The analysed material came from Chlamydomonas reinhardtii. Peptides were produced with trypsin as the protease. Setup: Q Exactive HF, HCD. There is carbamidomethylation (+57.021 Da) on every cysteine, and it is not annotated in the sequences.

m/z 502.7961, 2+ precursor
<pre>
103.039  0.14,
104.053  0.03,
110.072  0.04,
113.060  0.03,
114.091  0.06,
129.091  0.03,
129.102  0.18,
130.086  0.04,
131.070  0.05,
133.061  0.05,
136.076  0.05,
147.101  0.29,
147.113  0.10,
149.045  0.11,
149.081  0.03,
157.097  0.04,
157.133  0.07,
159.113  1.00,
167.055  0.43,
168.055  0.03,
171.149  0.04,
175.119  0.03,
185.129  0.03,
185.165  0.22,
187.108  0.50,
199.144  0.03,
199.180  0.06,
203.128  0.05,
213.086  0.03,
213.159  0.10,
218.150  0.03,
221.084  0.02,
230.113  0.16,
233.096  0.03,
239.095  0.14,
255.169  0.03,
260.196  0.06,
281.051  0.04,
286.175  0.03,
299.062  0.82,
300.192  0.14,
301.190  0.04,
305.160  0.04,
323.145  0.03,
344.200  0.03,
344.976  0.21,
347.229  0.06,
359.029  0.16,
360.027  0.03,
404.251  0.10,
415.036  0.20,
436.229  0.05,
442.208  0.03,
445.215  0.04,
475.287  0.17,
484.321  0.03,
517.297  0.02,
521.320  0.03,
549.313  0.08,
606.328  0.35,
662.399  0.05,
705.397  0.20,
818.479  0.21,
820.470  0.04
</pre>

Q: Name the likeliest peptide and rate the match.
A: SVLVMAGSLK
Confidence: 99%

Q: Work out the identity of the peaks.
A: 104.053 immonium M, 129.102 y1-H2O, 130.086 y1-NH3, 147.113 y1, 159.113 a2, 187.108 b2, 260.196 y2, 300.192 b3, 344.200 y7-H2O^2, 347.229 y3, 404.251 y4, 475.287 y5, 606.328 y6, 705.397 y7, 818.479 y8

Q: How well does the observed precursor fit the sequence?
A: A theoretical m/z of 502.7941 puts the error at +4.0 ppm.

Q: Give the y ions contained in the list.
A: y1, y2, y3, y4, y5, y6, y7 and y8.

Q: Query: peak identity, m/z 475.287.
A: m/z 475.287: y5, the last 5 residues (AGSLK), charge 1+.

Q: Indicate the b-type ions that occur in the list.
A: b2 and b3.